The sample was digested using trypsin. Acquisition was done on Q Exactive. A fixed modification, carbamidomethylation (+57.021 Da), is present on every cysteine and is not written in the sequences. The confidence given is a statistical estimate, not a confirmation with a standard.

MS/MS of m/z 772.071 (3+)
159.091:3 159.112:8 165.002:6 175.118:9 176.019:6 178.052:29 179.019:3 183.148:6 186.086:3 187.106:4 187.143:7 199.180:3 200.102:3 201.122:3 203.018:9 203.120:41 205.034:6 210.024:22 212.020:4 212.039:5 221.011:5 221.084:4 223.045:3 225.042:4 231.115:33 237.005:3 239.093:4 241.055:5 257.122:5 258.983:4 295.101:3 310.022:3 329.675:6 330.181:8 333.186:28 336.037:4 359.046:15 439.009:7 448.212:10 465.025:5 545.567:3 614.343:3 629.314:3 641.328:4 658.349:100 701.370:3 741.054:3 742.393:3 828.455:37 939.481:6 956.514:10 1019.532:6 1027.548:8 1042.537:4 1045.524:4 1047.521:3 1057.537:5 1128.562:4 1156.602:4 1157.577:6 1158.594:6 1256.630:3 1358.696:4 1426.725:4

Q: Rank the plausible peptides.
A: MVVSELKEELEAQGLPIDGTR
Certainty: very strong

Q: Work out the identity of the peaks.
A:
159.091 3 unknown
159.112 8 int. VS-CO
165.002 6 unknown
175.118 9 y1
176.019 6 unknown
178.052 29 unknown
179.019 3 unknown
183.148 6 unknown
186.086 3 int. QG
187.106 4 int. VS
187.143 7 unknown
199.180 3 unknown
200.102 3 int. AQ
201.122 3 unknown
203.018 9 unknown
203.120 41 a2
205.034 6 unknown
210.024 22 unknown
212.020 4 unknown
212.039 5 unknown
221.011 5 unknown
221.084 4 unknown
223.045 3 unknown
225.042 4 unknown
231.115 33 b2
237.005 3 unknown
239.093 4 unknown
241.055 5 unknown
257.122 5 int. AQG
258.983 4 unknown
295.101 3 unknown
310.022 3 unknown
329.675 6 y6^2
330.181 8 b3
333.186 28 y3
336.037 4 unknown
359.046 15 unknown
439.009 7 unknown
448.212 10 y4
465.025 5 unknown
545.567 3 unknown
614.343 3 unknown
629.314 3 unknown
641.328 4 b6-H2O
658.349 100 y6
701.370 3 unknown
741.054 3 unknown
742.393 3 unknown
828.455 37 y8
939.481 6 y9-NH3
956.514 10 y9
1019.532 6 unknown
1027.548 8 y10
1042.537 4 y19^2
1045.524 4 b9
1047.521 3 unknown
1057.537 5 unknown
1128.562 4 unknown
1156.602 4 y11
1157.577 6 unknown
1158.594 6 b10
1256.630 3 unknown
1358.696 4 b12
1426.725 4 unknown

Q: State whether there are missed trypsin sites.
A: Number missed: 1, directly after K7.

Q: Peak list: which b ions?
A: b2, b3, b9, b10 and b12.

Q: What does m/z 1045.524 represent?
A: m/z 1045.524 corresponds to b9, i.e. the first 9 residues (MVVSELKEE), charge 1+.

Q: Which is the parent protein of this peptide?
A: T6K12.12 protein (T6K12.12, Q9M8Y2), residues 540 to 560 (other genes whose proteins hold it: 3).